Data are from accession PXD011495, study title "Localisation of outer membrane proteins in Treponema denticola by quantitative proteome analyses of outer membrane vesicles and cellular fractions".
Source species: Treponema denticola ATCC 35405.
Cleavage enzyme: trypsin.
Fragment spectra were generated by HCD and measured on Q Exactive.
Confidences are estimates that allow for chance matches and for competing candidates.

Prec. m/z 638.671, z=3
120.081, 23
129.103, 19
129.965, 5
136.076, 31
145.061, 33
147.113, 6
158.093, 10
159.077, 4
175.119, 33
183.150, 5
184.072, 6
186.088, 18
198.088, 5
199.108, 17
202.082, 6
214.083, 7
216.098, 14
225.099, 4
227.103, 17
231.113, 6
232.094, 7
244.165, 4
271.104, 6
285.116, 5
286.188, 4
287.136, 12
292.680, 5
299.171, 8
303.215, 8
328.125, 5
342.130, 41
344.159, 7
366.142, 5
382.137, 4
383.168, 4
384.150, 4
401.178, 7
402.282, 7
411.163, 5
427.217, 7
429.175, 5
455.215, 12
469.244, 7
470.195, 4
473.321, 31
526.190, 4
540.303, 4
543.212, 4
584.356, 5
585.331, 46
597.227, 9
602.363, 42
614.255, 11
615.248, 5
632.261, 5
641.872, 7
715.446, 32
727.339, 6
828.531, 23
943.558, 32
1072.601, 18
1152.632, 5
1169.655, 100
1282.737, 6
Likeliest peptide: SGSGGTNALPEDLLEAVKR 0.99
Chemical formula: C80H136N24O30
Monoisotopic mass: 1912.9854 Da
Backbone bonds with an ion: 13 of 18
Taxon: Treponema denticola
Order not shown by the fragments: S1-G2, G4-A8
Marked peaks: {"y(10)": 1169.655, "y(10) 2+": 585.331, "y(5)": 602.363, "internal PED": 342.130, "y(1)": 175.119, "b(2)": 145.061, "y(8)": 943.558, "y(6)": 715.446, "y(4)": 473.321, "y(7)": 828.531, "y(9)": 1072.601, "internal NA": 186.088, "internal PE": 227.103, "internal PE-CO": 199.108, "internal TN": 216.098, "internal TNA": 287.136, "internal LPED": 455.215, "b(8)-H2O": 614.255, "y(1)-NH3": 158.093, "y(2)": 303.215, "internal NAL": 299.171, "b(3)-H2O": 214.083, "b(3)": 232.094, "y(3)": 402.282, "y(11) 2+": 641.872, "internal GTNA": 344.159, "b(9)-H2O": 727.339, "b(4)-H2O": 271.104, "internal GSG-H2O": 184.072, "y(11)": 1282.737, "internal GSG": 202.082, "b(8)": 632.261, "internal TN-H2O": 198.088, "b(6)-H2O": 429.175, "b(5)-H2O": 328.125, "y(10)-NH3": 1152.632, "y(5)-H2O 2+": 292.680, "y(5)-H2O": 584.356, "b(7)-H2O": 543.212, "internal GT": 159.077, "y(2)-NH3": 286.188}